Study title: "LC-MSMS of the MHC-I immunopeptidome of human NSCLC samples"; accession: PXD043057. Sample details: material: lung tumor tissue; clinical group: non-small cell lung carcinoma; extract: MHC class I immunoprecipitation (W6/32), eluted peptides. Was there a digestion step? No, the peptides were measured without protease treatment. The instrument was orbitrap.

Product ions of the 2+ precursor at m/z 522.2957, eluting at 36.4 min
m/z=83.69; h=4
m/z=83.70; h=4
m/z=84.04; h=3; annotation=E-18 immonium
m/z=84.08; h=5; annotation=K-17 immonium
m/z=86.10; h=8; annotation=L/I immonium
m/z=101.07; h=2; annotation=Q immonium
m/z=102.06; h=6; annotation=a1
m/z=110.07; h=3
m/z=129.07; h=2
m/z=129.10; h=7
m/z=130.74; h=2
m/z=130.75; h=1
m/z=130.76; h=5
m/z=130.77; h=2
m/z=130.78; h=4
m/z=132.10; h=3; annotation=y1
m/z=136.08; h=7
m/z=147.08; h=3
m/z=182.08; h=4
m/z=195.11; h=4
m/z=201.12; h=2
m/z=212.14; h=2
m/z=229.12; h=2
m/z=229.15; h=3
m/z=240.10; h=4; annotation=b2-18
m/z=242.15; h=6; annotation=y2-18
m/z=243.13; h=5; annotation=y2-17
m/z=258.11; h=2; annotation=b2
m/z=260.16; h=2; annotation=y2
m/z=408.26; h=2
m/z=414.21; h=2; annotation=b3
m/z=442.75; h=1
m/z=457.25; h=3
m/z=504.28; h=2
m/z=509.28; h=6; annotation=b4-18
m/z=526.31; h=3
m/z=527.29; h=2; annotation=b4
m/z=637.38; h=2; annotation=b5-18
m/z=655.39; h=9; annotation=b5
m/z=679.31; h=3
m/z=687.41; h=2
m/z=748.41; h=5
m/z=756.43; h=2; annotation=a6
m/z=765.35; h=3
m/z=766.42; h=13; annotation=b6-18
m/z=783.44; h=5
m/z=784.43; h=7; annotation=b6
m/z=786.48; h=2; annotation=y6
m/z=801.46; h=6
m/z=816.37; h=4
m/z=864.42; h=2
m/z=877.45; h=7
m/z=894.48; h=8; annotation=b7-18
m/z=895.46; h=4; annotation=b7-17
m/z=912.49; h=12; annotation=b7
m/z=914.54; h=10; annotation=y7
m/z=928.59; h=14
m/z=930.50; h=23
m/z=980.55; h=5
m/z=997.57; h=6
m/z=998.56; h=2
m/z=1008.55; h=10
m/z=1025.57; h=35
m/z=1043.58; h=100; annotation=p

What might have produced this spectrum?
EQRLKEQL (confidence 0.99)

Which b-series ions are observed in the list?
b2, b3, b4, b5, b6 and b7.

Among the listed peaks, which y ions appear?
y1, y2, y6 and y7.